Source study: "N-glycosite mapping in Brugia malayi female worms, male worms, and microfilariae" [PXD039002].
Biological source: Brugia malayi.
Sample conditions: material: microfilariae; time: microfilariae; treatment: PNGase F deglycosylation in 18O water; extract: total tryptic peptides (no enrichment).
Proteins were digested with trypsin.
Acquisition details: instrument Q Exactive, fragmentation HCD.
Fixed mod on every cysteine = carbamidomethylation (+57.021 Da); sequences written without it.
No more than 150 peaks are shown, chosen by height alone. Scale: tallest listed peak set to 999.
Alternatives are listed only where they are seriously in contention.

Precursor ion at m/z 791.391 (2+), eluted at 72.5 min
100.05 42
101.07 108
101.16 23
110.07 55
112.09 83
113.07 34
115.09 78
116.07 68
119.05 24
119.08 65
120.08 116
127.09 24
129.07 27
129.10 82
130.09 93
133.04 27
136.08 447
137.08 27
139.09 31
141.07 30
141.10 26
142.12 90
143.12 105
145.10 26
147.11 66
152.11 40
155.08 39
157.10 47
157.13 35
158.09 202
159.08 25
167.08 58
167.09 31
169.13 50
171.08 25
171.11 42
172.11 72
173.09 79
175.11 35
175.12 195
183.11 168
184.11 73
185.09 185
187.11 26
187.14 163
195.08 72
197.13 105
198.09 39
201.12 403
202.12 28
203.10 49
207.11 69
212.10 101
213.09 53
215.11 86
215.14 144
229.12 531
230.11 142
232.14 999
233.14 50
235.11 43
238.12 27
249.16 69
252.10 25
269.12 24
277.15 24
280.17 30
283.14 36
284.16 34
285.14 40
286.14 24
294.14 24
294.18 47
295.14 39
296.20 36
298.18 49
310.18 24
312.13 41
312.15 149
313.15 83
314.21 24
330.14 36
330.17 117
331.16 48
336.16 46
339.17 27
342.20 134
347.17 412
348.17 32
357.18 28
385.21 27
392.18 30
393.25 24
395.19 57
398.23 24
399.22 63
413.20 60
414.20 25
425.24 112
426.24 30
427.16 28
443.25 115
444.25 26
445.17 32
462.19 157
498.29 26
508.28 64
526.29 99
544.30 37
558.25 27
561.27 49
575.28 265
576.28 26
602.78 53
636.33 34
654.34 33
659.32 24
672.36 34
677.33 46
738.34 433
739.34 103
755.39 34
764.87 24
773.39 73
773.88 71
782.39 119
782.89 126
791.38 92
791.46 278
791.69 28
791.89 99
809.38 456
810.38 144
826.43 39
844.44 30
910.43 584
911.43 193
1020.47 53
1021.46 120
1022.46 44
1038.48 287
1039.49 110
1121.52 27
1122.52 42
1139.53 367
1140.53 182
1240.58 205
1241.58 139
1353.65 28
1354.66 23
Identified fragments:
175.12 → y1+ +R
232.14 → y2+ +G
347.17 → y3+ +D
462.19 → y4+ +D
575.28 → y5+ +L
738.34 → y6+ +Y
809.38 → y7+ +A
910.43 → y8+ +T
1038.48 → y9+ +Q
1139.53 → y10+ +T
1240.58 → y11+ +T
1353.65 → y12+ +L
677.33 → y12++
229.12 → b2+ +LD
342.20 → b3+ +L
443.25 → b4+ +T
544.30 → b5+ +T
672.36 → b6+ +Q
844.44 → b8+ +TA
158.09 → y1-NH3+
215.11 → y2-NH3+
330.14 → y3-NH3+
445.17 → y4-NH3+
558.25 → y5-NH3+
1020.47 → y9-H2O+
1021.46 → y9-NH3+
1121.52 → y10-H2O+
1122.52 → y10-NH3+
561.27 → y10-H2O++
425.24 → b4-H2O+
526.29 → b5-H2O+
654.34 → b6-H2O+
755.39 → b7-H2O+
826.43 → b8-H2O+
201.12 → a2+
314.21 → a3+
782.39 → precursor-H2O++
791.38 → precursor++
145.10 → int. TA-CO
155.08 → int. TA-H2O
173.09 → int. TA
175.11 → int. TT-CO
185.09 → int. TT-H2O
187.14 → int. LT-CO
197.13 → int. LT-H2O
202.12 → int. TQ-CO
203.10 → int. TT
207.11 → int. AY-CO
212.10 → int. TQ-H2O
215.14 → int. LT
230.11 → int. TQ
235.11 → int. AY
249.16 → int. YL-CO
277.15 → int. YL
312.15 → int. DLT-H2O
313.15 → int. TTQ-H2O
330.17 → int. DLT
331.16 → int. TTQ
336.16 → int. TAY
392.18 → int. YLD
101.07 → Q immonium
112.09 → R-NH3 immonium
136.08 → Y immonium
137.08 → Y immonium isotope
233.14 → y2+ isotope
348.17 → y3+ isotope
426.24 → b4-H2O+ isotope
444.25 → b4+ isotope
576.28 → y5+ isotope
739.34 → y6+ isotope
782.89 → precursor-H2O++ isotope
810.38 → y7+ isotope
911.43 → y8+ isotope
1022.46 → y9-NH3+ isotope
1039.49 → y9+ isotope
1140.53 → y10+ isotope
1241.58 → y11+ isotope
1354.66 → y12+ isotope
Ranking:
1) LDLTTQTAYLDDGR [99%]
Chemical formula: C67H108N18O26; Intensity explained: 75%; Cleavages seen: 12 of 13; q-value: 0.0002; Protein: BMA-WAH-1 (bma-wah-1, A0A0K0JQ16); Residues: 338-351; Taxon: Brugia malayi; Precursor neutral mass: 1580.767 Da; Residues whose order the peaks leave open: L1-D2